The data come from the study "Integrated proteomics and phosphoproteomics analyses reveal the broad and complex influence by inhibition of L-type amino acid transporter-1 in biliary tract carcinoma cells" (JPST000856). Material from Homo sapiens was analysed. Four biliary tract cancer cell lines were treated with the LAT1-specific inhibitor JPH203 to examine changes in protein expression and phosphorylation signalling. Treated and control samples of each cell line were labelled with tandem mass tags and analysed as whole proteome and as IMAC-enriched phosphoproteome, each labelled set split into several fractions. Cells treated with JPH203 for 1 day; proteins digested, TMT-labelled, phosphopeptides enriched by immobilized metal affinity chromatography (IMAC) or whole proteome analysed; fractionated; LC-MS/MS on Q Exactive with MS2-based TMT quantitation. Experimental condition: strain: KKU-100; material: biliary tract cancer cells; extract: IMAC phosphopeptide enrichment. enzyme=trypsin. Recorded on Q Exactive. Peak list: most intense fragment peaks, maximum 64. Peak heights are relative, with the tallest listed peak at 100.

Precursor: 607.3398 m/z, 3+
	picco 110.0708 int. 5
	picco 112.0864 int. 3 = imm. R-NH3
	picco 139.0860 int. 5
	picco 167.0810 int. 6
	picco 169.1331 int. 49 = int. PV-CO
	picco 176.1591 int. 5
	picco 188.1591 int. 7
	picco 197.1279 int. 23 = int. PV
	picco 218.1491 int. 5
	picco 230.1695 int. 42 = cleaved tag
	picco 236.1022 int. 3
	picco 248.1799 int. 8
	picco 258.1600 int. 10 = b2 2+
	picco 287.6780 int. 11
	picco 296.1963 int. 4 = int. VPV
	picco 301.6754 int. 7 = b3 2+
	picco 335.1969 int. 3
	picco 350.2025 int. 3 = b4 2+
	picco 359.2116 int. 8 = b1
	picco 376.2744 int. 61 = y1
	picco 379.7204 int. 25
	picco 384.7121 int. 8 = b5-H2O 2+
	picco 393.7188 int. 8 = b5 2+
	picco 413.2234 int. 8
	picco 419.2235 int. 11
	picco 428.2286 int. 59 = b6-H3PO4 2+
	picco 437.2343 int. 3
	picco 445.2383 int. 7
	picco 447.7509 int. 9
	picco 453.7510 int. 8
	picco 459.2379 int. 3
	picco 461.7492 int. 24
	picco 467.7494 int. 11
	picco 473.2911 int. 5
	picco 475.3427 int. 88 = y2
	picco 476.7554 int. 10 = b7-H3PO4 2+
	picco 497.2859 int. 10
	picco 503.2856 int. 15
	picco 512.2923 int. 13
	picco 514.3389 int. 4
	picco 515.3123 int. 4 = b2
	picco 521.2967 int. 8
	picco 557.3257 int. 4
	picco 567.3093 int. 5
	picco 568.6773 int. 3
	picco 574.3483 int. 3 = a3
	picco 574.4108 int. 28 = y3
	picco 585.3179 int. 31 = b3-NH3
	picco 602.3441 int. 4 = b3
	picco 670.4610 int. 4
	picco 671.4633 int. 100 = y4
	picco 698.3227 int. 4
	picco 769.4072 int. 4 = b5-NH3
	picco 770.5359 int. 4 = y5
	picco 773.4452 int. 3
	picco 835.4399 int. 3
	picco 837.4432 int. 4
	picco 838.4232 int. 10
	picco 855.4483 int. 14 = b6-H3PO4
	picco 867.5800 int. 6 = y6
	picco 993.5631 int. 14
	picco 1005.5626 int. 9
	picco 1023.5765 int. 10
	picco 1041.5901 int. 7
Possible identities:
1) (+229.16)-ERSPSS(+79.97)PVPVVK(+229.16) - likely
2) (+229.16)-ERSPS(+79.97)SPVPVVK(+229.16) - long shot
The peaks do not settle the modification site.
Source protein: Coiled-coil domain-containing protein 66 (CCDC66, A2RUB6)
Residues: 792-803
Protein's organism: Homo sapiens